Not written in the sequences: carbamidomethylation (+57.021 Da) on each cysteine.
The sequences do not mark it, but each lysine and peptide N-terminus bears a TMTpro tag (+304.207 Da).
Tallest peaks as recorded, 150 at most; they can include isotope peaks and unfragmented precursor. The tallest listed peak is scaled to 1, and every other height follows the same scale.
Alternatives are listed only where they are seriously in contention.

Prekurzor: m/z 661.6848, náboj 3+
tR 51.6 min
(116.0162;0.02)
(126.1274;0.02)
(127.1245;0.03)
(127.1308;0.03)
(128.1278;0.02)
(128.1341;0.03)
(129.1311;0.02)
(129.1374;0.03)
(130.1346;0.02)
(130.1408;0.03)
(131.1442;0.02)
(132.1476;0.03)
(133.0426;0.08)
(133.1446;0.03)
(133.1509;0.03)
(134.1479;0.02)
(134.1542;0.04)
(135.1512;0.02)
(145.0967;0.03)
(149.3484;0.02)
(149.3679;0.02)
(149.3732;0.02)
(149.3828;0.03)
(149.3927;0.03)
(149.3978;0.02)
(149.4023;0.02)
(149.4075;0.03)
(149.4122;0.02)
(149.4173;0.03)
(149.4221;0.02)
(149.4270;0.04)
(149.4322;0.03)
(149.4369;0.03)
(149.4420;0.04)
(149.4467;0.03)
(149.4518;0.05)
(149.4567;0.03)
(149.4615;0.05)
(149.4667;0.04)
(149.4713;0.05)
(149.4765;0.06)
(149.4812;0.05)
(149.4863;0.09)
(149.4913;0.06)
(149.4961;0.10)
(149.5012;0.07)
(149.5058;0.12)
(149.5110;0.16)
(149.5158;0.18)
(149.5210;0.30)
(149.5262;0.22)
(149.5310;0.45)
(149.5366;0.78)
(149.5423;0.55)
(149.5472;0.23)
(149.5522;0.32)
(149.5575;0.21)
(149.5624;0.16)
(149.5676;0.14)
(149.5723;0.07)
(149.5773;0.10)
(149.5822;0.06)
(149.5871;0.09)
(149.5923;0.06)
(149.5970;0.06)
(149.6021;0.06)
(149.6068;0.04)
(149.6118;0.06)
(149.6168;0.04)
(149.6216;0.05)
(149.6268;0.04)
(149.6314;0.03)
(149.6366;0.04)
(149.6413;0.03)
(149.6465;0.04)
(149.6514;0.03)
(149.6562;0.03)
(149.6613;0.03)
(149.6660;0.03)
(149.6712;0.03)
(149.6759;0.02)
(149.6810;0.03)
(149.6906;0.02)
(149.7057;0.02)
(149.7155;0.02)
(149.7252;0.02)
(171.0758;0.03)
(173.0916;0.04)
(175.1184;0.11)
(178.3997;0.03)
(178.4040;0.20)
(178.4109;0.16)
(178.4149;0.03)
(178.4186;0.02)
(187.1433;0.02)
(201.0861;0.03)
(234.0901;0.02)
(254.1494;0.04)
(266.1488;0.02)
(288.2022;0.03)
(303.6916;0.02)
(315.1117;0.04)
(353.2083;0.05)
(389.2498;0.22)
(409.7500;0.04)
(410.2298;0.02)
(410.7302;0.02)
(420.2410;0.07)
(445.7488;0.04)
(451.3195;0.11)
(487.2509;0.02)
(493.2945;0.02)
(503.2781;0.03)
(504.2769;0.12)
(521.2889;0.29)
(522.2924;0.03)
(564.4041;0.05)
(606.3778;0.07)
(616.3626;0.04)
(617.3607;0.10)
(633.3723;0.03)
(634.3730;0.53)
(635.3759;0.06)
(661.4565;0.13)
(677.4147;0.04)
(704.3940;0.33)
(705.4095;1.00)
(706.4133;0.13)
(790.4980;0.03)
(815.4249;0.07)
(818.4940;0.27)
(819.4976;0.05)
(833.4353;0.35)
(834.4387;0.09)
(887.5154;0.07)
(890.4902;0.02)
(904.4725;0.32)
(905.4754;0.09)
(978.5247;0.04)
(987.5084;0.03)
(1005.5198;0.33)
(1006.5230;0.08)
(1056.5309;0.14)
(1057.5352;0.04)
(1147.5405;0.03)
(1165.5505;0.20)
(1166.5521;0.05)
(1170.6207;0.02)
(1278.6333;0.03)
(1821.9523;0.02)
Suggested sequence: DTIALCTAESIDTLR
Estimated confidence: very high
PTMs: only the fixed ones
Chemical formula: C77[13C]7H144N20[15N]2O30S
Share of listed intensity explained: 43%
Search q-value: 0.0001
Organism: Homo sapiens
Measured neutral mass: 1982.033 Da
Stretches of unproven order: none
Explained peaks: [(126.13, "tag reporter"), (127.12, "tag reporter"), (127.13, "tag reporter"), (128.13, "tag reporter"), (128.13, "tag reporter"), (129.13, "tag reporter"), (129.14, "tag reporter"), (130.13, "tag reporter"), (130.14, "tag reporter"), (131.14, "tag reporter"), (132.15, "tag reporter"), (133.04, "imm C(cam)"), (133.14, "tag reporter"), (133.15, "tag reporter"), (134.15, "tag reporter"), (134.15, "tag reporter"), (135.15, "tag reporter"), (175.12, "y1"), (288.20, "y2"), (389.25, "y3"), (420.24, "b1"), (487.25, "y4-NH3"), (493.29, "a2"), (503.28, "b2-H2O"), (504.28, "y4"), (521.29, "b2"), (522.29, "b2 isotope"), (606.38, "a3"), (616.36, "b3-H2O"), (617.36, "y5"), (634.37, "b3"), (635.38, "b3 isotope"), (677.41, "a4"), (704.39, "y6"), (705.41, "b4"), (706.41, "b4 isotope"), (790.50, "a5"), (815.42, "y7-H2O"), (818.49, "b5"), (819.50, "b5 isotope"), (833.44, "y7"), (834.44, "y7 isotope"), (904.47, "y8"), (905.48, "y8 isotope"), (978.52, "b6"), (987.51, "y9-H2O"), (1005.52, "y9"), (1006.52, "y9 isotope"), (1147.54, "y10-H2O"), (1165.55, "y10"), (1166.55, "y10 isotope"), (1278.63, "y11")]

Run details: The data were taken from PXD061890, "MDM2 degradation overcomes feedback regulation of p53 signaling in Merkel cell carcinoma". Sample source (organism): Homo sapiens. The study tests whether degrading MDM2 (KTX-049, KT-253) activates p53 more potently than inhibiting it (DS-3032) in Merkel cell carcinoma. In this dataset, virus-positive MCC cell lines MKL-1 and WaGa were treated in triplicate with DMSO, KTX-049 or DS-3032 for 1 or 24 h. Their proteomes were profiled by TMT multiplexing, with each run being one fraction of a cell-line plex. The proteins had been digested by trypsin. For these measurements the instrument was Orbitrap Fusion Lumos and fragmentation was done by HCD.